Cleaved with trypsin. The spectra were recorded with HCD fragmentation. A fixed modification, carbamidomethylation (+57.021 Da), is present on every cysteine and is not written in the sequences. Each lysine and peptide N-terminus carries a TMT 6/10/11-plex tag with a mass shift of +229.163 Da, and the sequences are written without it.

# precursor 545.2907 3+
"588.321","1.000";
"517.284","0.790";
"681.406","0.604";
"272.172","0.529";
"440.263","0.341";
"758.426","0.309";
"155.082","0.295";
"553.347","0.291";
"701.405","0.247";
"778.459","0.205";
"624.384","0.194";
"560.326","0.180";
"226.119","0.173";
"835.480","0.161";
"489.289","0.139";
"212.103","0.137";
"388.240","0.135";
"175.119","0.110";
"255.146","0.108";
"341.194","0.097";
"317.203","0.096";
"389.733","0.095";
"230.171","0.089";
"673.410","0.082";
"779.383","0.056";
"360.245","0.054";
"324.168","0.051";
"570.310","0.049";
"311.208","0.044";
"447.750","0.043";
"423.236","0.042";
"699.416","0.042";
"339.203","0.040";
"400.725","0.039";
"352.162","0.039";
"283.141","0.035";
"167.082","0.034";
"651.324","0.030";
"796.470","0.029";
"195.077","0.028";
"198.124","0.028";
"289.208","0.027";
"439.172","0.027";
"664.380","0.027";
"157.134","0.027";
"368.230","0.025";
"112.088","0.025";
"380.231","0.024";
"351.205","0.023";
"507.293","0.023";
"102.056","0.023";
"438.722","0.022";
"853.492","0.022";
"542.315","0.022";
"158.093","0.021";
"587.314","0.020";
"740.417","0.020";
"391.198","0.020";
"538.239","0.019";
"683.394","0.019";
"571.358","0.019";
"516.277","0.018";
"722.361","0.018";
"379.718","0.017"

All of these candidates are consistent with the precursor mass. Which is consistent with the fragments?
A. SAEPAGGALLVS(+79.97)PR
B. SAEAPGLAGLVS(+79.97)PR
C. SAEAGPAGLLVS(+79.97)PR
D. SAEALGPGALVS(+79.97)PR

Best fit: D

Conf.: very high
Ions assigned: 175.119 (y1) | 272.172 (y2) | 439.172 (y3) | 538.239 (y4) | 651.324 (y5) | 722.361 (y6) | 779.383 (y7) | 438.722 (y8²⁺) | 317.203 (b1) | 388.240 (b2) | 517.284 (b3) | 588.321 (b4) | 701.405 (b5) | 758.426 (b6) | 158.093 (y1-NH3) | 255.146 (y2-NH3) | 341.194 (y3-H3PO4) | 440.263 (y4-H3PO4) | 553.347 (y5-H3PO4) | 624.384 (y6-H3PO4) | 681.406 (y7-H3PO4) | 778.459 (y8-H3PO4) | 389.733 (y8-H3PO4²⁺) | 835.480 (y9-H3PO4) | 570.310 (b4-H2O) | 683.394 (b5-H2O) | 740.417 (b6-H2O) | 289.208 (a1) | 360.245 (a2) | 489.289 (a3) | 560.326 (a4) | 673.410 (a5) | 155.082 (int(GP)) | 212.103 (int(GPG)) | 226.119 (int(PGA)) | 283.141 (int(GPGA)) | 339.203 (int(ALGP)) | 102.056 (Imm-E) | 112.088 (Imm-R-NH3) | 230.171 (tag ion)